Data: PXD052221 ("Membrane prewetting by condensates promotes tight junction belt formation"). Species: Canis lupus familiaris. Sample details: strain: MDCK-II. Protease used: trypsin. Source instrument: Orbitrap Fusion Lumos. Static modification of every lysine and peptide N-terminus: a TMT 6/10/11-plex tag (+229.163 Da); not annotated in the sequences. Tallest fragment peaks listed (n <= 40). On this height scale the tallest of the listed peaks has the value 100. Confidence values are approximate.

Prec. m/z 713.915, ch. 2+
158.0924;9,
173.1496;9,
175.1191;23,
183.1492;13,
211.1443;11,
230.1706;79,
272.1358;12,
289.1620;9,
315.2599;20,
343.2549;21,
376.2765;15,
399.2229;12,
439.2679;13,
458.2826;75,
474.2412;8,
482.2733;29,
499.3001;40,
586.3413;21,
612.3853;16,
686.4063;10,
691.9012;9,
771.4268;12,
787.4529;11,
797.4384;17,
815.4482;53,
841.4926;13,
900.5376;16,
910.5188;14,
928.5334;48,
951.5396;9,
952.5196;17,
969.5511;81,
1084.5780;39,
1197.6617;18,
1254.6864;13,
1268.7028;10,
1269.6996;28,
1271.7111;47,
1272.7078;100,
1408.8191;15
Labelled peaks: 175.12 is y1, 289.16 is y3, 499.30 is y5, 612.39 is y6, 841.49 is y8, 969.55 is y9, 1084.58 is y10, 343.25 is b1, 458.28 is b2, 586.34 is b3, 815.45 is b5, 928.53 is b6, 158.09 is y1-17, 272.14 is y3-17, 482.27 is y5-17, 951.54 is y9-18, 952.52 is y9-17, 797.44 is b5-18, 910.52 is b6-18, 315.26 is a1, 787.45 is a5, 900.54 is a6, 183.15 is int. LP-28, 211.14 is int. LP, 230.17 is whole tag
Rank 1: LDQQTLPLGGR
Est. probability: 0.99
Formula: C59[13C]4H108N17[15N]O19 | Calculated monoisotopic mass: 1425.8143 Da | Matched intensity: 69% | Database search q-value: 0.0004 | Observed mass: 1425.815 Da